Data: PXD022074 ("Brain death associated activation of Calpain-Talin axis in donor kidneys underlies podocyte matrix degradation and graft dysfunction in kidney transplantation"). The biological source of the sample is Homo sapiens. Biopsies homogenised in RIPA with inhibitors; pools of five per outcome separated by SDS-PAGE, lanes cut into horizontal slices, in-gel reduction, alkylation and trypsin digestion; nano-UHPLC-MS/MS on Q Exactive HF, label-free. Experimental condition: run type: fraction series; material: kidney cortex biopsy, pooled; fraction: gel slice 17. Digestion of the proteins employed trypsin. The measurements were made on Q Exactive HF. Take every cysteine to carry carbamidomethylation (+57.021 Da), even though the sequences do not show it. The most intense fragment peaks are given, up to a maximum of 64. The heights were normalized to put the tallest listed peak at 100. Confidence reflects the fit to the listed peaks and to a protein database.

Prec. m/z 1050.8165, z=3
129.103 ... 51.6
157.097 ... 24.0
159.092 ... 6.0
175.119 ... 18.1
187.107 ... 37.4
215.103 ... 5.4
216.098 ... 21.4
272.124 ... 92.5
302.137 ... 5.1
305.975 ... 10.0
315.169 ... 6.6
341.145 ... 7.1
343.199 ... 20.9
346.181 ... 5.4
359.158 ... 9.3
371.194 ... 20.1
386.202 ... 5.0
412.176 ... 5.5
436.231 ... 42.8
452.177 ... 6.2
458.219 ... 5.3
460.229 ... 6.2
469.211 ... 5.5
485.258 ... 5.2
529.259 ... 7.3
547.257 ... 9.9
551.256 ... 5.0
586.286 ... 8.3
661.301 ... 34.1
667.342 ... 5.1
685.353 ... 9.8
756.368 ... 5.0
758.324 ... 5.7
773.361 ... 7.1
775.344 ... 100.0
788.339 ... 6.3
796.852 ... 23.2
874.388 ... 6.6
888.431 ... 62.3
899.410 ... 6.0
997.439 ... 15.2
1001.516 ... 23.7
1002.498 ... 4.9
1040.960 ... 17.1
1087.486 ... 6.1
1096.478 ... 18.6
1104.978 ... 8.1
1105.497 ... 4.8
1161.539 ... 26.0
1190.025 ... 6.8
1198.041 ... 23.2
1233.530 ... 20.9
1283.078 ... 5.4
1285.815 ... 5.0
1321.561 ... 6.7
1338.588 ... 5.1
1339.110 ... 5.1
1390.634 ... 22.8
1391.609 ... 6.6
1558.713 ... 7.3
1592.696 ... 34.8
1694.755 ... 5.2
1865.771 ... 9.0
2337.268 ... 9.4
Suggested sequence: GVDVSQVAWQSKGDTPSSCCIINNSNGNR
Assignment confidence: near certain
Error: +0.7 ppm
Intensity explained: 81%
Cleavages seen: 22 of 28
Measured neutral mass: 3149.428 Da
Order taken from the database: G1-V2, G13-T15, P16-S18, G27-N28
Ion assignments: 175.12 y_1, 346.18 y_3, 460.23 y_4, 547.26 y_5, 661.30 y_6, 775.34 y_7, 888.43 y_8, 1001.52 y_9, 1161.54 y_10, 1321.56 y_11, 1592.70 y_14, 796.85 y_14++, 1865.77 y_17, 997.44 y_18++, 1040.96 y_19++, 1104.98 y_20++, 1198.04 y_21++, 1233.53 y_22++, 1283.08 y_23++, 1390.63 y_25++, 157.10 b_2, 272.12 b_3, 371.19 b_4, 458.22 b_5, 586.29 b_6, 685.35 b_7, 758.32 y_7-NH3, 788.34 y_14-NH3++, 1096.48 y_20-NH3++, 1338.59 y_24-NH3++, 667.34 b_7-H2O, 129.10 a_2, 343.20 a_4, 187.11 internal VS, 215.10 internal VD, 216.10 internal SQ, 302.14 internal DVS, 315.17 internal VSQ, 386.20 internal SQVA, 159.09 Imm-W